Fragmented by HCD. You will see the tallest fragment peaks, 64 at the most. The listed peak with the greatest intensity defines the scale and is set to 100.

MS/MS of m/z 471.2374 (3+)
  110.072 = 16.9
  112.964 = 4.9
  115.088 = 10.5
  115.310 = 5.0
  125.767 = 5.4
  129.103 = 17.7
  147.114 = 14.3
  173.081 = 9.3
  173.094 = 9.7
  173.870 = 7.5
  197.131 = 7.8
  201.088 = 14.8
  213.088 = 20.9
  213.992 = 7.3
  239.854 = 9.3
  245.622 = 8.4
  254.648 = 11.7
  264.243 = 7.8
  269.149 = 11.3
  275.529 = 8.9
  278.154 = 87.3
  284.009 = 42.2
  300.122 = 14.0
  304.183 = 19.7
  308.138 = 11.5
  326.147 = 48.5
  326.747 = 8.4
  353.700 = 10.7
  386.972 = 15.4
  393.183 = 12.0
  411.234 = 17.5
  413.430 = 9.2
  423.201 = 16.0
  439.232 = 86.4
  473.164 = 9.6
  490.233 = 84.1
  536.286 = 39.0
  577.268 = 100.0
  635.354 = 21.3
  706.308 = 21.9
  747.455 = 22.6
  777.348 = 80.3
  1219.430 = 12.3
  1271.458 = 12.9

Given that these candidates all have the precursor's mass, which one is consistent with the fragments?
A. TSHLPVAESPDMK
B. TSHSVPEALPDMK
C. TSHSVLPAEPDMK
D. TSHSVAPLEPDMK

Chosen: A (TSHLPVAESPDMK). Compare the matched b and y ions: 13 for A, 6 for B, 6 for C and 6 for D.

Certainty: firm, 99%
Interpreted peaks: 147.114 = y(1), 278.154 = y(2), 393.183 = y(3), 490.233 = y(4), 245.622 = y(4) 2+, 577.268 = y(5), 706.308 = y(6), 777.348 = y(7), 326.147 = b(3), 439.232 = b(4), 536.286 = b(5), 635.354 = b(6), 353.700 = b(7) 2+, 129.103 = y(1)-H2O, 308.138 = b(3)-H2O, 411.234 = a(4), 173.094 = internal-AE-CO, 197.131 = internal-PV, 201.088 = internal-AE, 213.088 = internal-PD, 300.122 = internal-SPD, 110.072 = H immonium